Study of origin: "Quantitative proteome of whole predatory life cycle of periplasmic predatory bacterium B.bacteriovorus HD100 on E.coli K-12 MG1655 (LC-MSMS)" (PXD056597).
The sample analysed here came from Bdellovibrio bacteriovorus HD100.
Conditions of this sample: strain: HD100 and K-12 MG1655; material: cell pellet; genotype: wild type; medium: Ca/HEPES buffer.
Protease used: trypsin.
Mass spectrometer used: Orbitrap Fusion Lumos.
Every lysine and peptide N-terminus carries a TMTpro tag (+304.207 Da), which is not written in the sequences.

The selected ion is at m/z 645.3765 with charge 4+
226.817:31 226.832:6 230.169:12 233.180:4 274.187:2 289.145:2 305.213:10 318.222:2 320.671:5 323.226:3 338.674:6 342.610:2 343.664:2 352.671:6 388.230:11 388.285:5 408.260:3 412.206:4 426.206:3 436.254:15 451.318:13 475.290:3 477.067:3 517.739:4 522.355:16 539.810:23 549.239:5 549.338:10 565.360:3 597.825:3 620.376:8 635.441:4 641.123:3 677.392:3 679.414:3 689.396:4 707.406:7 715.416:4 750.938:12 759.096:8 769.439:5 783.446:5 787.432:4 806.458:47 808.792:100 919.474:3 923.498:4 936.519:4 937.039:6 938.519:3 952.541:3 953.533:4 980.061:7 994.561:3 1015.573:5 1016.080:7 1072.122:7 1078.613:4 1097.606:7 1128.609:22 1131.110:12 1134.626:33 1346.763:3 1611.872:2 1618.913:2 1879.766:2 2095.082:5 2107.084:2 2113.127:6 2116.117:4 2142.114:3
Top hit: MLASVFKDEKENVR [99%]
Mods: only the fixed ones | Elemental formula: C96[13C]21H195N23[15N]6O32S | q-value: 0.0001 | Organism: Bdellovibrio bacteriovorus | Observed mass: 2577.477 Da
Peak labels: 274.19 [y2]; 388.23 [y3]; 475.29 [y5++]; 1078.61 [y6]; 539.81 [y6++]; 980.06 [y11++]; 1015.57 [y12++]; 677.39 [y12+++]; 1072.12 [y13++]; 436.25 [b1]; 549.34 [b2]; 620.38 [b3]; 707.41 [b4]; 953.53 [b6]; 750.94 [b8++]; 689.40 [b4-H2O]; 806.46 [b9-H2O++]; 408.26 [a1]; 679.41 [a4]; 641.12 [p-NH3++++]; 305.21 [whole tag]; 1016.08 [y12++ iso1]